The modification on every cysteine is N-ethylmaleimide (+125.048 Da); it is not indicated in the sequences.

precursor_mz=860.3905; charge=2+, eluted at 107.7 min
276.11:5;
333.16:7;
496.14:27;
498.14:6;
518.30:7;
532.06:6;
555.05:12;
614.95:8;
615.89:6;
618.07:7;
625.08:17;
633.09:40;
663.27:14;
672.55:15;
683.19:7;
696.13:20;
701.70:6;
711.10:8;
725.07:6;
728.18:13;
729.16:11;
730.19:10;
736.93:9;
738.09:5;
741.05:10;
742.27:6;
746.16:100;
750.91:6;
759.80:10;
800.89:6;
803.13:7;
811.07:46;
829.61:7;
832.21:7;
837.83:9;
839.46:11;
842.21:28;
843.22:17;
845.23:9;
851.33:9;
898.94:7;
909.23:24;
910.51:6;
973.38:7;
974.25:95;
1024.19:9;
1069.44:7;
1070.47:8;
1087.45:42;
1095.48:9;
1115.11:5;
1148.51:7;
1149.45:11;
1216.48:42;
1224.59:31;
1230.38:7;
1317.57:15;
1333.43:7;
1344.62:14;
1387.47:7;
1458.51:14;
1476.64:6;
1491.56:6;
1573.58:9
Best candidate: DIFQEIYDAEYADK
Conf.: 99%
Modifications: none; Molecular formula: C78H110N16O28; Precursor mass error: -0.6 ppm; Matched intensity: 64%; Order taken from the database: D1-I2
Labelled peaks: 333.16 y3, 496.14 y4, 614.95 b5-H2O, 625.08 y5, 633.09 b5, 672.55 y11++, 696.13 y6, 728.18 b6-H2O, 746.16 b6, 811.07 y7, 851.33 parent-H2O++, 909.23 b7, 974.25 y8, 1024.19 b8, 1069.44 y9-H2O, 1087.45 y9, 1095.48 b9, 1216.48 y10, 1224.59 b10, 1344.62 y11, 1387.47 b11, 1458.51 b12, 1491.56 y12, 1573.58 b13

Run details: The digest was prepared with trypsin. Peptides were fragmented with CID and the spectra were recorded on Orbitrap Fusion Lumos. The fragment scans are low resolution (about ±0.5 m/z).